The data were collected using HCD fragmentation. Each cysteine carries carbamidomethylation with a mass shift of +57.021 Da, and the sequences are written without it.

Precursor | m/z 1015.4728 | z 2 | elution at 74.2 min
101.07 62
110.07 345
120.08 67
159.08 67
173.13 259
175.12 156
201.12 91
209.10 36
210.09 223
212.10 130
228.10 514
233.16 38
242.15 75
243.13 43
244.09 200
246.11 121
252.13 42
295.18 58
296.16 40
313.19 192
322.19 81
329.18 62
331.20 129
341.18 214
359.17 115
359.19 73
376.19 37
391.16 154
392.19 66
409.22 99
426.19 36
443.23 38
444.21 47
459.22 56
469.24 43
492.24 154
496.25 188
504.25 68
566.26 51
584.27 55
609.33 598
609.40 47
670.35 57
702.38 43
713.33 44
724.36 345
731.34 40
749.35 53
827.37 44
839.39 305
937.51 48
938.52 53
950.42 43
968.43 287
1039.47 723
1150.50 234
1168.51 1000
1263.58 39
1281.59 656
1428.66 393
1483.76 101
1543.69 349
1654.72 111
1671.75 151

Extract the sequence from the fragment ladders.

The 2+ precursor ion, m/z 1015.4728, has neutral mass 2028.931 Da.

y-ion ladder, read starting at the C-terminus, from H2O plus a proton (19.018):
y1 175.12: +156.10 = R
y2 322.19: +147.07 = F
y3 409.22: +87.03 = S
y4 496.25: +87.03 = S
y5 609.33: +113.08 = L/I
y6 724.36: +115.03 = D
y7 839.39: +115.03 = D
y8 968.43: +129.04 = E
y9 1039.47: +71.04 = A
y10 1168.51: +129.04 = E
y11 1281.59: +113.08 = L/I
y12 1428.66: +147.07 = F
y13 1543.69: +115.03 = D
y14 1671.75: +128.06 = Q
Mass difference, last y ion to MH+: 358.19 = residues not identified by this step

b series from the N-terminal end, starting value H+ (1.007):
b2 159.08: +158.07 = a gap consistent with A + S, or G + T
b3 246.11: +87.03 = S
b4 359.19: +113.08 = L/I
b(n) 749.35: +390.16 = residues not identified by this step

These singly charged ions give only part of the sequence: (158.07 Da)SLQDFLEAEDDLSSFR. L = Leu or Ile.

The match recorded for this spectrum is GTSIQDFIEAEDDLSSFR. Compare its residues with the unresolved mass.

158.07 Da is GT, whose residues add up to 158.069.
The peptide's calculated mass is 2028.928 Da.

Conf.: 99%
Ions assigned:
y1: 175.12
y2: 322.19
y3: 409.22
y4: 496.25
y5: 609.33
y6: 724.36
y7: 839.39
y8: 968.43
y9: 1039.47
y10: 1168.51
y11: 1281.59
y12: 1428.66
y13: 1543.69
y14: 1671.75
b2: 159.08
b3: 246.11
b4: 359.19
b7: 749.35
y3-NH3: 392.19
y8-H2O: 950.42
y10-H2O: 1150.50
y11-H2O: 1263.58
y14-NH3: 1654.72
y14-H2O++: 827.37
b3-H2O: 228.10
b4-H2O: 341.18
b5-H2O: 469.24
b6-H2O: 584.27
b7-H2O: 731.34
a4: 331.20
internal SI-CO: 173.13
internal SI: 201.12
internal IQ: 242.15
internal IE: 243.13
internal QD: 244.09
internal SIQ: 329.18
internal DFI: 376.19
internal QDF: 391.16
internal SIQD: 444.21
internal IQDF: 504.25
imm. Q: 101.07
imm. F: 120.08